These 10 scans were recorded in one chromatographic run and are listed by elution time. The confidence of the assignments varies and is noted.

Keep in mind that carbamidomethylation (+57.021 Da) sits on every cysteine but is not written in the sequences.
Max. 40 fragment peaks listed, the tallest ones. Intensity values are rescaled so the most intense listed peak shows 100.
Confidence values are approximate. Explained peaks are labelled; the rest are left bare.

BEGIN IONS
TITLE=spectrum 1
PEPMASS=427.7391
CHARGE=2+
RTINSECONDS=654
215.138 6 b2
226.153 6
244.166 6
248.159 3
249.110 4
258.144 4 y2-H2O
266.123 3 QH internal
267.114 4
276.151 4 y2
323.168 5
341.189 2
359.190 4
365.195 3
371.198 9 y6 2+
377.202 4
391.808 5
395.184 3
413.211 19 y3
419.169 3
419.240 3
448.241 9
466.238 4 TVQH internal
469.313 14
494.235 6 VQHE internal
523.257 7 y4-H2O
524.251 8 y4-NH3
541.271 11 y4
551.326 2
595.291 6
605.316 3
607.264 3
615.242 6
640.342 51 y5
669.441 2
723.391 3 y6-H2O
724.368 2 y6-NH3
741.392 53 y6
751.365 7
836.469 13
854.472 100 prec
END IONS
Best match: LTVQHEK
Match probability: 90%
Modifications: none; Explained intensity: 70%; Bond coverage: 5 of 6

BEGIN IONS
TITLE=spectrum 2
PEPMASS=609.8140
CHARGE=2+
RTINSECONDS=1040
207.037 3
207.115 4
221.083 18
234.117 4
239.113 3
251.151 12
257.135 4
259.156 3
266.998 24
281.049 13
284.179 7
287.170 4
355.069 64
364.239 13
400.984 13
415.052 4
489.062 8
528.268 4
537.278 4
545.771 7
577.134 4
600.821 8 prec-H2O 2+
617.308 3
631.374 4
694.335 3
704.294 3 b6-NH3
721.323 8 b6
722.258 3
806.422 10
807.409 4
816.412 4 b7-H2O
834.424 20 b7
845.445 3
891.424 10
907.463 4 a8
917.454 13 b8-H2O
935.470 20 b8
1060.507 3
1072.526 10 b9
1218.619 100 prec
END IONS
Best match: FRTDNSITHK
Match probability: 90%
Modifications: none; Explained intensity: 42%; Bond coverage: 4 of 9

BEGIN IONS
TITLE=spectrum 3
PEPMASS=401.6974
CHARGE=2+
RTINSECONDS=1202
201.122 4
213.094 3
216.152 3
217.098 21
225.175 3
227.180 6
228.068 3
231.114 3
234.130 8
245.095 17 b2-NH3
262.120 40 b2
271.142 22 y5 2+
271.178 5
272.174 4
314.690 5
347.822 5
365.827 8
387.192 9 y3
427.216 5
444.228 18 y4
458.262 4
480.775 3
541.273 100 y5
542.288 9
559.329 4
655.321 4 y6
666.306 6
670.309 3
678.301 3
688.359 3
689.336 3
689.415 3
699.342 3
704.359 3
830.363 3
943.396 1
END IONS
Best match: FNPGPDR
Match probability: 60%

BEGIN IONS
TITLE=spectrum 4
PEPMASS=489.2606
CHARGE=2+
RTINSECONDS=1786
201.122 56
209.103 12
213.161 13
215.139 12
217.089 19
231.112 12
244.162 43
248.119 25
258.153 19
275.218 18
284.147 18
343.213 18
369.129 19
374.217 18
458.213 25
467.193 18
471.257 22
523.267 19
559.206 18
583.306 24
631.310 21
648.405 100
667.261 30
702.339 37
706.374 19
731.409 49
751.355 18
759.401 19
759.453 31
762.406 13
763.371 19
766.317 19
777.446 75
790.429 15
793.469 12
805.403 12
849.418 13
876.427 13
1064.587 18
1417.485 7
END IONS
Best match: unassigned

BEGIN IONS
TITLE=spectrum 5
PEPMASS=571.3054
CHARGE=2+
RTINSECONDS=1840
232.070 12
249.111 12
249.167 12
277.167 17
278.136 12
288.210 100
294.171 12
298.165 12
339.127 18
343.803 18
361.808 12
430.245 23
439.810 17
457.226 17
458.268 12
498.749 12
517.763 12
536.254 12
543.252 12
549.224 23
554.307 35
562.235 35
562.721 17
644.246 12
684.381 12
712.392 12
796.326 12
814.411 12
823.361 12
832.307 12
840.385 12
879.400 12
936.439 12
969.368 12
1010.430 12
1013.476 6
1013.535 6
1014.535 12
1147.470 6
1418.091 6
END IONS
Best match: no peptide assigned

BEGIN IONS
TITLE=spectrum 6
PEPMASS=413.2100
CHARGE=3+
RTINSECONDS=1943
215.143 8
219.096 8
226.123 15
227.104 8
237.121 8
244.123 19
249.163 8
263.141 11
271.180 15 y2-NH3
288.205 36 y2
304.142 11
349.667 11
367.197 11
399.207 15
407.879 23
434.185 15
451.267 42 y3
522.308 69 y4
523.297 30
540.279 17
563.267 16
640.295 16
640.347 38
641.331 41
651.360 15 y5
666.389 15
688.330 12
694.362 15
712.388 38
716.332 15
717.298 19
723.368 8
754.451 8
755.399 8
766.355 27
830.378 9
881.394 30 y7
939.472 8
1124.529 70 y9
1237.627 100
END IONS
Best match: LDKDDEAYLR
Match probability: 75%

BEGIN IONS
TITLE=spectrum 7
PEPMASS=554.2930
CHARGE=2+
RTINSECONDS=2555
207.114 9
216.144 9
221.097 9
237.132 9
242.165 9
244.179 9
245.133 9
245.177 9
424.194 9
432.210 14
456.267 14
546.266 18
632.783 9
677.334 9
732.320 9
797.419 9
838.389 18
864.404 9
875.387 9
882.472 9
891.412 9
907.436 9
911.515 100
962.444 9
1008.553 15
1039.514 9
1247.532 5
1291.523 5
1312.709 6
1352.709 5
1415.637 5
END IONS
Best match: unidentified

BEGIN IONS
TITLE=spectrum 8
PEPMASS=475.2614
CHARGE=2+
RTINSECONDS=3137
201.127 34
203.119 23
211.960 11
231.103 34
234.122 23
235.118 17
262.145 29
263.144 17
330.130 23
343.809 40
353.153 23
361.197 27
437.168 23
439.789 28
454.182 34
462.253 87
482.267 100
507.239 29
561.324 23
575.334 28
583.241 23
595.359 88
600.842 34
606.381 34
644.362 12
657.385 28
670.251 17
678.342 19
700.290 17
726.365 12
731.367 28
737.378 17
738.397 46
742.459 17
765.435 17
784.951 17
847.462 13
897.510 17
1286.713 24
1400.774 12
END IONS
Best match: unidentified

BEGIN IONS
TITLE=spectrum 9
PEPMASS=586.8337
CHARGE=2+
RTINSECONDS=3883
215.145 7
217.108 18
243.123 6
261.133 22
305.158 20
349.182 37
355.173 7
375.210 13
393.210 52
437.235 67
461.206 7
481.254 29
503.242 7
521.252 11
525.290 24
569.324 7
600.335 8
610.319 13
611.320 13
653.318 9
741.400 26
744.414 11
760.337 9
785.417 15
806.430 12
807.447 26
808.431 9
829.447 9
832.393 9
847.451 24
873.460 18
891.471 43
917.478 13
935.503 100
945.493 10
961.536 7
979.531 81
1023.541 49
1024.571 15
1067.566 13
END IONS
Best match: no confident match

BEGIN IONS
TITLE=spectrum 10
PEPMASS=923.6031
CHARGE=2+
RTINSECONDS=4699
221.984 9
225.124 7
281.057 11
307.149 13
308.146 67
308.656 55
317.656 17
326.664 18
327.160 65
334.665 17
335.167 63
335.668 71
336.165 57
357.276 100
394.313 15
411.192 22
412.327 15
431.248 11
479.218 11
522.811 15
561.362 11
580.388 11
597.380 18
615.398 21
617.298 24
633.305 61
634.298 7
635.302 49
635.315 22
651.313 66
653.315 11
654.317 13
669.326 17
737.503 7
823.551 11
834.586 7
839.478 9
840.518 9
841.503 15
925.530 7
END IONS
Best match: no reliable match

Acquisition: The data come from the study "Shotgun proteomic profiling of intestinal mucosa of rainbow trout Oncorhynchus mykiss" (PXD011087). In terms of species, the sample is from Oncorhynchus mykiss. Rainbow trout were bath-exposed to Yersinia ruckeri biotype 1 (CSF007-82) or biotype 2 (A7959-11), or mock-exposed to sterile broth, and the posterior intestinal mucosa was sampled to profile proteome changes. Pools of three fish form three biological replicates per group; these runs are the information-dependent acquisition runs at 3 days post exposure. The proteins had been digested by trypsin. The instrument in this experiment was TripleTOF 5600.